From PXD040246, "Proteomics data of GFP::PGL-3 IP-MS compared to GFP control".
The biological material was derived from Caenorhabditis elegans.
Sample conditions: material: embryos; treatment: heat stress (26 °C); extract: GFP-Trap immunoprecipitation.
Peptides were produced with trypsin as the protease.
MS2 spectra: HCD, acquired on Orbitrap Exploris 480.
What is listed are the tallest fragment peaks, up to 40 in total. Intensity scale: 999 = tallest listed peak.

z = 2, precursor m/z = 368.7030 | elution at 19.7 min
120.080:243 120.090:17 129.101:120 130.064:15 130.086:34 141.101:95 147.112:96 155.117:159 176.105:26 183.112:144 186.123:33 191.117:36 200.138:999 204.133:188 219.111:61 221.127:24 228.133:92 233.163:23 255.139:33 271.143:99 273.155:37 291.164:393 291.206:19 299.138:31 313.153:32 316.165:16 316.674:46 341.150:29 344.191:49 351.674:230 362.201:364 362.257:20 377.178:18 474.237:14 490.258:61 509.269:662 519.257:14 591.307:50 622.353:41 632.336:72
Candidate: NIFASGK [0.99]
Precursor mass error: -0.1 ppm
Explained intensity: 74%
Backbone bonds with an ion: 6 of 6
From protein: Large ribosomal subunit protein eL6 (rpl-6, P47991)
Position in protein: 157-163
Residues the ladder does not order: none
Explained peaks:
120.080 243 imm. F
120.090 17 unassigned
129.101 120 y1-18
130.064 15 unassigned
130.086 34 y1-17
141.101 95 unassigned
147.112 96 y1
155.117 159 unassigned
176.105 26 unassigned
183.112 144 unassigned
186.123 33 y2-18
191.117 36 internal FA-28
200.138 999 a2
204.133 188 y2
219.111 61 internal FA
221.127 24 unassigned
228.133 92 b2
233.163 23 unassigned
255.139 33 y5(2+)
271.143 99 unassigned
273.155 37 y3-18
291.164 393 y3
291.206 19 unassigned
299.138 31 unassigned
313.153 32 unassigned
316.165 16 unassigned
316.674 46 unassigned
341.150 29 unassigned
344.191 49 y4-18
351.674 230 unassigned
362.201 364 y4
362.257 20 unassigned
377.178 18 unassigned
474.237 14 unassigned
490.258 61 unassigned
509.269 662 y5
519.257 14 unassigned
591.307 50 unassigned
622.353 41 y6
632.336 72 unassigned